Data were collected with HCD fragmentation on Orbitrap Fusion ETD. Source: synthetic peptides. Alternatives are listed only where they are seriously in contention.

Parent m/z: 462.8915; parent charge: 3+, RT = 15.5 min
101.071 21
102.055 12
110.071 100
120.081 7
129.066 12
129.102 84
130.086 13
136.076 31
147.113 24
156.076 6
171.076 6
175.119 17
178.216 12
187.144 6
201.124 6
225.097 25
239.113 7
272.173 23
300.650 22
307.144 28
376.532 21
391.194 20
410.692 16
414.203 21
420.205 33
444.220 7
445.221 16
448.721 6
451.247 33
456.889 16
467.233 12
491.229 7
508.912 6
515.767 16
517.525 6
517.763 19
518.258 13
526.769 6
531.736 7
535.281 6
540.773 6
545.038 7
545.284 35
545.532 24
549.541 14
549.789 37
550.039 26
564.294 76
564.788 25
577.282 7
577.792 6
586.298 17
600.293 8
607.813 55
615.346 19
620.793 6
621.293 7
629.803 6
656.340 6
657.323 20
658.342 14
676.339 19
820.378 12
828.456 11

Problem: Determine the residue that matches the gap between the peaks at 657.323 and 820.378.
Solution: That is a gap of 163.055, so it matches tyrosine (Y) (residue mass 163.063).

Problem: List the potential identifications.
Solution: GASHTLYGHGVC(cam)K [0.99]

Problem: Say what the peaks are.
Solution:
- 101.071: a2
- 110.071: immonium H
- 129.066: b2
- 129.102: y1-H2O
- 130.086: y1-NH3
- 136.076: immonium Y
- 147.113: y1
- 300.650: y5(2+)
- 307.144: y2
- 391.194: y10(3+)
- 410.692: y7(2+)
- 420.205: y11(3+)
- 445.221: y4-H2O
- 456.889: precursor-H2O(3+)
- 467.233: y8(2+)
- 491.229: b10(2+)
- 517.763: y9(2+)
- 518.258: y9(2+)+i
- 540.773: b11(2+)
- 577.282: y10-H2O(2+)
- 577.792: y10-H2O(2+)+i
- 586.298: y10(2+)
- 600.293: y5
- 620.793: b12(2+)
- 621.293: y11-NH3(2+)
- 629.803: y11(2+)
- 657.323: y6
- 820.378: y7